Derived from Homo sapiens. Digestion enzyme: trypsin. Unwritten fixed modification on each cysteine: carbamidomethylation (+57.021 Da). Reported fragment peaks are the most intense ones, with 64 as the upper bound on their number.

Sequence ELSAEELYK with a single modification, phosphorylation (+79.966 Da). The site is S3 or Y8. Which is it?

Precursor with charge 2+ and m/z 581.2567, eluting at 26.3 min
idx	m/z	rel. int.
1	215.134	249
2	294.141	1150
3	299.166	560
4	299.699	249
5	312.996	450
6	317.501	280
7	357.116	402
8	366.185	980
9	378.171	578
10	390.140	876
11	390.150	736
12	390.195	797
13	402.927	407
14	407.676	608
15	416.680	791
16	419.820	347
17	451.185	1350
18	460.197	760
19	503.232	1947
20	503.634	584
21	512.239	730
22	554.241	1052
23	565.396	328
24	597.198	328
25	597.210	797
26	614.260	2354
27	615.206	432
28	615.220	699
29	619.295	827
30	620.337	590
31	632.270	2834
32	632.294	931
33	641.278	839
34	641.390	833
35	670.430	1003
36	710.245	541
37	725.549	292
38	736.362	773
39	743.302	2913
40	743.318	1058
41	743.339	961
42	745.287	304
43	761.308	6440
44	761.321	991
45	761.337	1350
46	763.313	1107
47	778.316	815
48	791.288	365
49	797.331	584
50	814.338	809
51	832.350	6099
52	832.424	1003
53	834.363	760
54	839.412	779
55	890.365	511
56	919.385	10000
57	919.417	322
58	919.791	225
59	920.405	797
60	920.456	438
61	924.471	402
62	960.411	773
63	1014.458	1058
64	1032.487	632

Site assignment: Y8 (ELSAEELY[Phospho]K). The observation of y4 at 632.270, y5 at 761.308 and y6 at 832.350 is consistent with Y8 and inconsistent with S3.

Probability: 99%
Fragment assignments: {"y2": 390.140, "y3": 503.232, "y4": 632.270, "y5": 761.308, "y6": 832.350, "y6^2": 416.680, "y7": 919.385, "y7^2": 460.197, "y4-H2O": 614.260, "y5-H2O": 743.302, "y6-H2O": 814.338, "y6-H2O^2": 407.676, "y7-H2O^2": 451.185, "y8-H2O": 1014.458, "b5-H2O": 512.239, "b6-H2O": 641.278, "EELY[Phospho] internal": 615.206}